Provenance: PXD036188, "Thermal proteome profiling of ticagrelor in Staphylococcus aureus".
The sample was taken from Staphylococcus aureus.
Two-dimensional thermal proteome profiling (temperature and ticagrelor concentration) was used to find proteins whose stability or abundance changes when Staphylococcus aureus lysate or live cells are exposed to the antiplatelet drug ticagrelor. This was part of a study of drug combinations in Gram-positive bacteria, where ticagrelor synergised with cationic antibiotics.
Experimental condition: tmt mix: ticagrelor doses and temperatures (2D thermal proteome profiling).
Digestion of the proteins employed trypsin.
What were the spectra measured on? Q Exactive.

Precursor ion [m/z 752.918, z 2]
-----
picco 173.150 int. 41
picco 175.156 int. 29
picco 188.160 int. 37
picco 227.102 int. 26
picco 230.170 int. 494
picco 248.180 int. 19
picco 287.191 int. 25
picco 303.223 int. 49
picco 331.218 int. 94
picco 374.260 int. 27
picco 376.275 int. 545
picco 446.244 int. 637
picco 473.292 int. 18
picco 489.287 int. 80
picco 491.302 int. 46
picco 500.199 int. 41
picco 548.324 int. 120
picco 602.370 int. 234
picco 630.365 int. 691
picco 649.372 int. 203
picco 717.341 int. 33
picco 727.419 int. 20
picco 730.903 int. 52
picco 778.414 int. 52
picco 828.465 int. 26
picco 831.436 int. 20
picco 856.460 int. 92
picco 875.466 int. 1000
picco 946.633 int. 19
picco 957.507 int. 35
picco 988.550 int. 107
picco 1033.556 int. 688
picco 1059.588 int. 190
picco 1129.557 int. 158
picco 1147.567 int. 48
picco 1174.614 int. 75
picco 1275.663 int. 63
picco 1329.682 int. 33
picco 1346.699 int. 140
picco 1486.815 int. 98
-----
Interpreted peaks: y1 376.275 | y2 491.302 | y3 548.324 | y4 649.372 | y5 778.414 | y6 875.466 | y7 988.550 | y8 1059.588 | y9 1174.614 | b1 331.218 | b2 446.244 | b4 630.365 | b5 727.419 | b6 856.460 | b7 957.507 | b9 1129.557 | y2-H2O 473.292 | a1 303.223 | a3 489.287 | a4 602.370 | a6 828.465 | internal PE 227.102 | internal PETGD 500.199 | cleaved tag 230.170
Interpretation: [TMT6plex]-TDALPETGDK[TMT6plex]
Confidence in the match: almost certain, 99%
Chemical formula: C59[13C]8H111N13[15N]2O23 | Theoretical neutral mass: 1503.8186 Da | Share of listed intensity explained: 79% | Bond coverage: 9 of 9 | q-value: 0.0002 | Protein match: Clumping factor B (clfB, Q99R07)